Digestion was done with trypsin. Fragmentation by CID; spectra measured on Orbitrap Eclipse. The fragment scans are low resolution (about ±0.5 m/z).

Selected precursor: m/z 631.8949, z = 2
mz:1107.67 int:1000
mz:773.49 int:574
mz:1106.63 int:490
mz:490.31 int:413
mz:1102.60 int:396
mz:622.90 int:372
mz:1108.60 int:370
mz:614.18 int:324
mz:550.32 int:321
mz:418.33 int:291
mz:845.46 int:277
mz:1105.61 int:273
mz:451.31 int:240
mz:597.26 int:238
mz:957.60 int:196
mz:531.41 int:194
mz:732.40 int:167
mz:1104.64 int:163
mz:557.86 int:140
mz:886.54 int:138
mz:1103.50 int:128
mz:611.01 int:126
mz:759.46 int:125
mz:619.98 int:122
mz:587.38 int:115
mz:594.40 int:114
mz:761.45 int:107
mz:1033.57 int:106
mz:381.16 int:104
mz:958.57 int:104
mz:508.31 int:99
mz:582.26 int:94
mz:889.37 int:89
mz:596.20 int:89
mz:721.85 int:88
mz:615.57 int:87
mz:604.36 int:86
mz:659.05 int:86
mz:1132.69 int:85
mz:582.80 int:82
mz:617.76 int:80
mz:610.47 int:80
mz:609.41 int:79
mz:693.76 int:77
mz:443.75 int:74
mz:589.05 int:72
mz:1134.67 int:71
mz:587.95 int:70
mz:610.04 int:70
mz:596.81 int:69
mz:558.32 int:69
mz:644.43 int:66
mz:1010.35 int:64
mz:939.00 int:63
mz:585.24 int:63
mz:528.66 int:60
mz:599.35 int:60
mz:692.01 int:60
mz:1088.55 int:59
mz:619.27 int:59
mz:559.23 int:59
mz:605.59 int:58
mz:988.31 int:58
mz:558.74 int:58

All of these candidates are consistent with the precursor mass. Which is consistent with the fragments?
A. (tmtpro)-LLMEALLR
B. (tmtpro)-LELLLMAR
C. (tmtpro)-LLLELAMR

Option C. Match counts for b and y ions: 5 for A, 6 for B and 11 for C.

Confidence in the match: confident, 99%
Labelled peaks:
* 490.31 = y4
* 619.27 = y5
* 732.40 = y6
* 845.46 = y7
* 418.33 = b1
* 531.41 = b2
* 644.43 = b3
* 773.49 = b4
* 886.54 = b5
* 957.60 = b6
* 1088.55 = b7
* 622.90 = precursor-H2O(2+)
* 958.57 = b6 M+1